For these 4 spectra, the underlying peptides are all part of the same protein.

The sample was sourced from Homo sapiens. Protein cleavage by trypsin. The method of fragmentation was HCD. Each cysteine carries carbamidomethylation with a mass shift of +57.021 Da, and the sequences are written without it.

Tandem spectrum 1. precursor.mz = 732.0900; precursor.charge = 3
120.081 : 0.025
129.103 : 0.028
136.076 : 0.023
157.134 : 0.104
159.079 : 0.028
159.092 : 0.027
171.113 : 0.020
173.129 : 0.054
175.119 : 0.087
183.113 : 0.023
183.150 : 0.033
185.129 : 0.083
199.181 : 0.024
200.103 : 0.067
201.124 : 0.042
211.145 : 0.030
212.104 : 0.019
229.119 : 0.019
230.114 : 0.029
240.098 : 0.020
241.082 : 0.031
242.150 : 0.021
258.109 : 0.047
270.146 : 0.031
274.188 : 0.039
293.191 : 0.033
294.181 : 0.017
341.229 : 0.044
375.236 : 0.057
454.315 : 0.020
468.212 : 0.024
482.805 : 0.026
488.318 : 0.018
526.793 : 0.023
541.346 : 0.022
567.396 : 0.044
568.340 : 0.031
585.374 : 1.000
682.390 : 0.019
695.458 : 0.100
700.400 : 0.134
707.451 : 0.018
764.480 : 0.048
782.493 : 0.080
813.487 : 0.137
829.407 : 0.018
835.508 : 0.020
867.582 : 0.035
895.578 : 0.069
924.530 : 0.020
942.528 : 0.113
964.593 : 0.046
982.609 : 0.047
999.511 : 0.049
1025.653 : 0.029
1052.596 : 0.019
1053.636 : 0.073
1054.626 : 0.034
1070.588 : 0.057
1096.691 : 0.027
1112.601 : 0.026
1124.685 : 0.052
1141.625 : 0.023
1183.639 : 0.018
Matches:
#1 (ac)-AVKILQSLSAAQELDPLTVR, 99%
Ions assigned:
120.081 : 0.025 [?]
129.103 : 0.028 [?]
136.076 : 0.023 [?]
157.134 : 0.104 [?]
159.079 : 0.028 [internal-SA]
159.092 : 0.027 [?]
171.113 : 0.020 [b3++]
173.129 : 0.054 [internal-SL-CO]
175.119 : 0.087 [y1]
183.113 : 0.023 [internal-SL-H2O]
183.150 : 0.033 [internal-PL-CO]
185.129 : 0.083 [a2]
199.181 : 0.024 [?]
200.103 : 0.067 [internal-AQ]
201.124 : 0.042 [internal-SL]
211.145 : 0.030 [internal-PL]
212.104 : 0.019 [internal-SAA-H2O]
229.119 : 0.019 [internal-LD]
230.114 : 0.029 [internal-SAA]
240.098 : 0.020 [internal-QE-H2O]
241.082 : 0.031 [?]
242.150 : 0.021 [internal-LQ]
258.109 : 0.047 [internal-QE]
270.146 : 0.031 [?]
274.188 : 0.039 [y2]
293.191 : 0.033 [y5++]
294.181 : 0.017 [?]
341.229 : 0.044 [?]
375.236 : 0.057 [y3]
454.315 : 0.020 [?]
468.212 : 0.024 [?]
482.805 : 0.026 [?]
488.318 : 0.018 [y4]
526.793 : 0.023 [y9-H2O++]
541.346 : 0.022 [?]
567.396 : 0.044 [?]
568.340 : 0.031 [?]
585.374 : 1.000 [y5]
682.390 : 0.019 [y6-H2O]
695.458 : 0.100 [?]
700.400 : 0.134 [y6]
707.451 : 0.018 [?]
764.480 : 0.048 [?]
782.493 : 0.080 [?]
813.487 : 0.137 [y7]
829.407 : 0.018 [?]
835.508 : 0.020 [?]
867.582 : 0.035 [?]
895.578 : 0.069 [?]
924.530 : 0.020 [?]
942.528 : 0.113 [y8]
964.593 : 0.046 [b9-H2O]
982.609 : 0.047 [?]
999.511 : 0.049 [?]
1025.653 : 0.029 [?]
1052.596 : 0.019 [?]
1053.636 : 0.073 [b10]
1054.626 : 0.034 [?]
1070.588 : 0.057 [y9]
1096.691 : 0.027 [?]
1112.601 : 0.026 [?]
1124.685 : 0.052 [?]
1141.625 : 0.023 [y10]
1183.639 : 0.018 [?]

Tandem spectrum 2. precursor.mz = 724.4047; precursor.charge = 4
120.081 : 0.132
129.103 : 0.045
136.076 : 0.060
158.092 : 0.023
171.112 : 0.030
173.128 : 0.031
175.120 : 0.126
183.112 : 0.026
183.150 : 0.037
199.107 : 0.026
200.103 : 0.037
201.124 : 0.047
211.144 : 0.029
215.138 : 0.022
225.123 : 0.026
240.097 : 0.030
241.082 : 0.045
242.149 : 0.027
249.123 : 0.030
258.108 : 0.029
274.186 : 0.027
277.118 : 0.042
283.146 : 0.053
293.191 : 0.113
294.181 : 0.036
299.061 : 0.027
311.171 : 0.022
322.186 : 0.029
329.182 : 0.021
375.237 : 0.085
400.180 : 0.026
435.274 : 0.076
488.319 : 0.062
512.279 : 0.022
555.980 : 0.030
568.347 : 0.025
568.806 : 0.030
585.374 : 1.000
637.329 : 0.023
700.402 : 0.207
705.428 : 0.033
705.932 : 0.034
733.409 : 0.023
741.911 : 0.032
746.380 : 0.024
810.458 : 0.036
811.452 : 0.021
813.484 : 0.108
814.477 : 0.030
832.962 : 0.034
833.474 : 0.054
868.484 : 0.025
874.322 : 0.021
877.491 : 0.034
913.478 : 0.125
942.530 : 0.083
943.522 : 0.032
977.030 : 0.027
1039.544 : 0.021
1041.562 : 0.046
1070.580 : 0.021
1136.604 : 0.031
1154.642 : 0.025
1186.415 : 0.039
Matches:
#1 LGNDSQKAVKILQSLSAAQELDPLTVR, 99%
Ions assigned:
120.081 : 0.132 [?]
129.103 : 0.045 [?]
136.076 : 0.060 [?]
158.092 : 0.023 [y1-NH3]
171.112 : 0.030 [b2]
173.128 : 0.031 [internal-SL-CO]
175.120 : 0.126 [y1]
183.112 : 0.026 [internal-SL-H2O]
183.150 : 0.037 [internal-PL-CO]
199.107 : 0.026 [?]
200.103 : 0.037 [internal-AQ]
201.124 : 0.047 [internal-SL]
211.144 : 0.029 [internal-PL]
215.138 : 0.022 [internal-LT]
225.123 : 0.026 [?]
240.097 : 0.030 [internal-QE-H2O]
241.082 : 0.045 [?]
242.149 : 0.027 [internal-LQ]
249.123 : 0.030 [?]
258.108 : 0.029 [internal-QE]
274.186 : 0.027 [y2]
277.118 : 0.042 [?]
283.146 : 0.053 [?]
293.191 : 0.113 [y5++]
294.181 : 0.036 [?]
299.061 : 0.027 [?]
311.171 : 0.022 [internal-LQS-H2O]
322.186 : 0.029 [?]
329.182 : 0.021 [internal-LQS]
375.237 : 0.085 [y3]
400.180 : 0.026 [b4]
435.274 : 0.076 [?]
488.319 : 0.062 [y4]
512.279 : 0.022 [b10-H2O++]
555.980 : 0.030 [?]
568.347 : 0.025 [y5-NH3]
568.806 : 0.030 [?]
585.374 : 1.000 [y5]
637.329 : 0.023 [?]
700.402 : 0.207 [y6]
705.428 : 0.033 [?]
705.932 : 0.034 [?]
733.409 : 0.023 [b14-NH3++]
741.911 : 0.032 [b14++]
746.380 : 0.024 [?]
810.458 : 0.036 [?]
811.452 : 0.021 [?]
813.484 : 0.108 [y7]
814.477 : 0.030 [?]
832.962 : 0.034 [b16-H2O++]
833.474 : 0.054 [b16-NH3++]
868.484 : 0.025 [b17-H2O++]
874.322 : 0.021 [?]
877.491 : 0.034 [b17++]
913.478 : 0.125 [b9]
942.530 : 0.083 [y8]
943.522 : 0.032 [?]
977.030 : 0.027 [b19++]
1039.544 : 0.021 [?]
1041.562 : 0.046 [b10]
1070.580 : 0.021 [y9]
1136.604 : 0.031 [?]
1154.642 : 0.025 [b11]
1186.415 : 0.039 [?]

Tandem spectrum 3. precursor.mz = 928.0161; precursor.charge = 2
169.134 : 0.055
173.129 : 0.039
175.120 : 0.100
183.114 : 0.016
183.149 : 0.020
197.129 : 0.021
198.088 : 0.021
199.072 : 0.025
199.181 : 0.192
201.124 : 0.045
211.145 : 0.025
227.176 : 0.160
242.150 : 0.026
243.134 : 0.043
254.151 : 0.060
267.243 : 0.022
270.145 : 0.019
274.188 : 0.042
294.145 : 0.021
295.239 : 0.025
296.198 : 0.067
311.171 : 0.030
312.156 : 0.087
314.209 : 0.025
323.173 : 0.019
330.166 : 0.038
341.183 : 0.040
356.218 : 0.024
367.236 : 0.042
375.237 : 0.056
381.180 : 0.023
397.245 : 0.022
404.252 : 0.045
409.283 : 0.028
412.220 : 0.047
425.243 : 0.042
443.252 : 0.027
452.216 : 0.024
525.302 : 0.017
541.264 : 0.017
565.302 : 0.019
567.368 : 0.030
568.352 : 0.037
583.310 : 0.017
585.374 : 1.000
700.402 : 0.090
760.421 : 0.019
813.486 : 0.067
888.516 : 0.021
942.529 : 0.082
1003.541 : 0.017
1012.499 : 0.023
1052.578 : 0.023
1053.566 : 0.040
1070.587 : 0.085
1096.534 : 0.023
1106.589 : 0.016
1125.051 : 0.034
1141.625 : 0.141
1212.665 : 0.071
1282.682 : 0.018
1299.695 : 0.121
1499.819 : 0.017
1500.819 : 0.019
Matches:
#1 ILQ(deam)SLSAAQELDPLTVR, 99%
Ions assigned:
169.134 : 0.055 [?]
173.129 : 0.039 [internal-SL-CO]
175.120 : 0.100 [y1]
183.114 : 0.016 [internal-SL-H2O]
183.149 : 0.020 [internal-PL-CO]
197.129 : 0.021 [?]
198.088 : 0.021 [?]
199.072 : 0.025 [?]
199.181 : 0.192 [a2]
201.124 : 0.045 [internal-SL]
211.145 : 0.025 [internal-PL]
227.176 : 0.160 [b2]
242.150 : 0.026 [?]
243.134 : 0.043 [internal-LQ(deam)]
254.151 : 0.060 [?]
267.243 : 0.022 [?]
270.145 : 0.019 [?]
274.188 : 0.042 [y2]
294.145 : 0.021 [?]
295.239 : 0.025 [?]
296.198 : 0.067 [internal-LTV-H2O]
311.171 : 0.030 [?]
312.156 : 0.087 [internal-LQ(deam)S-H2O]
314.209 : 0.025 [internal-LTV]
323.173 : 0.019 [?]
330.166 : 0.038 [internal-LQ(deam)S]
341.183 : 0.040 [?]
356.218 : 0.024 [b3]
367.236 : 0.042 [?]
375.237 : 0.056 [y3]
381.180 : 0.023 [?]
397.245 : 0.022 [?]
404.252 : 0.045 [?]
409.283 : 0.028 [?]
412.220 : 0.047 [?]
425.243 : 0.042 [b4-H2O]
443.252 : 0.027 [b4]
452.216 : 0.024 [?]
525.302 : 0.017 [?]
541.264 : 0.017 [?]
565.302 : 0.019 [?]
567.368 : 0.030 [y5-H2O]
568.352 : 0.037 [y5-NH3]
583.310 : 0.017 [?]
585.374 : 1.000 [y5]
700.402 : 0.090 [y6]
760.421 : 0.019 [?]
813.486 : 0.067 [y7]
888.516 : 0.021 [?]
942.529 : 0.082 [y8]
1003.541 : 0.017 [?]
1012.499 : 0.023 [?]
1052.578 : 0.023 [y9-H2O]
1053.566 : 0.040 [y9-NH3]
1070.587 : 0.085 [y9]
1096.534 : 0.023 [?]
1106.589 : 0.016 [?]
1125.051 : 0.034 [?]
1141.625 : 0.141 [y10]
1212.665 : 0.071 [y11]
1282.682 : 0.018 [?]
1299.695 : 0.121 [y12]
1499.819 : 0.017 [y14]
1500.819 : 0.019 [y14 isotope]

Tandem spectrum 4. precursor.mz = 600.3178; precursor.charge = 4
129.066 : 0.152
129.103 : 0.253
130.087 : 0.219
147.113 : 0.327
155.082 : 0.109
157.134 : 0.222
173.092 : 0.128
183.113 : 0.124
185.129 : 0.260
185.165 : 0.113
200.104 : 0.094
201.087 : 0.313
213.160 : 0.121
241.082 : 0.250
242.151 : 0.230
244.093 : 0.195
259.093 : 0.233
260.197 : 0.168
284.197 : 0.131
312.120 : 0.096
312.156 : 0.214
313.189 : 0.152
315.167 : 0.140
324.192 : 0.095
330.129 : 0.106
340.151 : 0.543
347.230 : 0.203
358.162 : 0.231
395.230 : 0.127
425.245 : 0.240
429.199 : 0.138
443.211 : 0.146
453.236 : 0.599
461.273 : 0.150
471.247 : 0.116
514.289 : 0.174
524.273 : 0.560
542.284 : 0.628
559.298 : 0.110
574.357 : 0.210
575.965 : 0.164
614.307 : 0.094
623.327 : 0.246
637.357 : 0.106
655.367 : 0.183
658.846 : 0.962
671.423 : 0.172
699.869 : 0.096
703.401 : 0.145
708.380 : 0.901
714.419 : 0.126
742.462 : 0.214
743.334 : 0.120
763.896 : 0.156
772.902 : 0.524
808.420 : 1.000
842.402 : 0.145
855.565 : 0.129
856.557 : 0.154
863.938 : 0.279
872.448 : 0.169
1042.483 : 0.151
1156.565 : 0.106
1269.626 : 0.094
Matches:
#1 EEVLALQAEVAQREEELNSLK, 99%
Ions assigned:
129.066 : 0.152 [?]
129.103 : 0.253 [y1-H2O]
130.087 : 0.219 [y1-NH3]
147.113 : 0.327 [y1]
155.082 : 0.109 [?]
157.134 : 0.222 [internal-LA-CO]
173.092 : 0.128 [internal-AE-CO]
183.113 : 0.124 [?]
185.129 : 0.260 [internal-LA]
185.165 : 0.113 [internal-VL-CO]
200.104 : 0.094 [internal-QA]
201.087 : 0.313 [internal-AE]
213.160 : 0.121 [internal-VL]
241.082 : 0.250 [b2-H2O]
242.151 : 0.230 [internal-LQ]
244.093 : 0.195 [?]
259.093 : 0.233 [b2]
260.197 : 0.168 [y2]
284.197 : 0.131 [internal-VLA]
312.120 : 0.096 [?]
312.156 : 0.214 [?]
313.189 : 0.152 [internal-ALQ]
315.167 : 0.140 [internal-LNS]
324.192 : 0.095 [?]
330.129 : 0.106 [?]
340.151 : 0.543 [b3-H2O]
347.230 : 0.203 [y3]
358.162 : 0.231 [b3]
395.230 : 0.127 [?]
425.245 : 0.240 [?]
429.199 : 0.138 [?]
443.211 : 0.146 [?]
453.236 : 0.599 [b4-H2O]
461.273 : 0.150 [y4]
471.247 : 0.116 [b4]
514.289 : 0.174 [a5]
524.273 : 0.560 [b5-H2O]
542.284 : 0.628 [b5]
559.298 : 0.110 [y9++]
574.357 : 0.210 [y5]
575.965 : 0.164 [?]
614.307 : 0.094 [?]
623.327 : 0.246 [y10++]
637.357 : 0.106 [b6-H2O]
655.367 : 0.183 [b6]
658.846 : 0.962 [y11++]
671.423 : 0.172 [?]
699.869 : 0.096 [y12-NH3++]
703.401 : 0.145 [y6]
708.380 : 0.901 [y12++]
714.419 : 0.126 [?]
742.462 : 0.214 [?]
743.334 : 0.120 [?]
763.896 : 0.156 [y13-H2O++]
772.902 : 0.524 [y13++]
808.420 : 1.000 [y14++]
842.402 : 0.145 [?]
855.565 : 0.129 [?]
856.557 : 0.154 [?]
863.938 : 0.279 [y15-NH3++]
872.448 : 0.169 [y15++]
1042.483 : 0.151 [?]
1156.565 : 0.106 [?]
1269.626 : 0.094 [?]

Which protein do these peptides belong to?
Adenylyltransferase and sulfurtransferase MOCS3 (MOCS3, O95396).

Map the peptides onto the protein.
EEVLALQAEVAQREEELNSLK (5-25), LGNDSQKAVKILQSLSAAQELDPLTVR (414-440), AVKILQSLSAAQELDPLTVR (421-440), ILQSLSAAQELDPLTVR (424-440).

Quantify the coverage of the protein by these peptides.
The coverage comes to 48 of 460 residues, or 10%.